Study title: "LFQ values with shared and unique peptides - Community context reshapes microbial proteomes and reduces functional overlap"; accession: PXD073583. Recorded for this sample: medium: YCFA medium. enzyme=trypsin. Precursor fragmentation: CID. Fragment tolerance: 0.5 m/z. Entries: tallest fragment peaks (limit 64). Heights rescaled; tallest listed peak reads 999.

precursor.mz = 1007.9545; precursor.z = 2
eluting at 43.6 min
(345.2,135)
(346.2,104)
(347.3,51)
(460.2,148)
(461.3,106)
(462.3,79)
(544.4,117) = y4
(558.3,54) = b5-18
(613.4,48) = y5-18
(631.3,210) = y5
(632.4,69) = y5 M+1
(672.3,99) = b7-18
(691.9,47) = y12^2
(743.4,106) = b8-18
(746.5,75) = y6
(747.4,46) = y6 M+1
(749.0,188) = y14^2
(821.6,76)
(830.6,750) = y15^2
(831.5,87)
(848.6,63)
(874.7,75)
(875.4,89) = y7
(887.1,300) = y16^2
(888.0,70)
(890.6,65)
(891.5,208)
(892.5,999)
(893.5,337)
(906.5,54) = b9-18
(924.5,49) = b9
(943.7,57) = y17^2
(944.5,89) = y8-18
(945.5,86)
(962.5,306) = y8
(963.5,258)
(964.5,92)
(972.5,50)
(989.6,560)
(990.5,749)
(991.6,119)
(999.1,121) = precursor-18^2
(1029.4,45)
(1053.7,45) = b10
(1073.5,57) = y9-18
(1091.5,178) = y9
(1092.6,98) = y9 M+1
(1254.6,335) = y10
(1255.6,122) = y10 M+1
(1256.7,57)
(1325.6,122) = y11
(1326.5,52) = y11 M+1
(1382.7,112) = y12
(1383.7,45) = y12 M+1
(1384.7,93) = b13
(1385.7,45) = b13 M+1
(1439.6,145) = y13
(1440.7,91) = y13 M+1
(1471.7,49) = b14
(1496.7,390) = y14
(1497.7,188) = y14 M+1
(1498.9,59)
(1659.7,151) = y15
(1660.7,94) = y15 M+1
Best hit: ELIYGGGAYESEDSPYHK
Reliability: confident, 99%
Mods: none | Elemental formula: C90H127N21O32 | Calculated mass: 2013.8956 Da | Precursor error: -0.6 ppm | Intensity explained: 53% | Cleavages seen: 14 of 17 | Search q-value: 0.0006 | Source protein: Alpha-glucosidase (SAMN02745229_02844, A0A1M5ZZ77) | Protein's organism: Butyrivibrio fibrisolvens | Measured neutral mass: 2013.894 Da | Order not shown by the fragments: P15-K18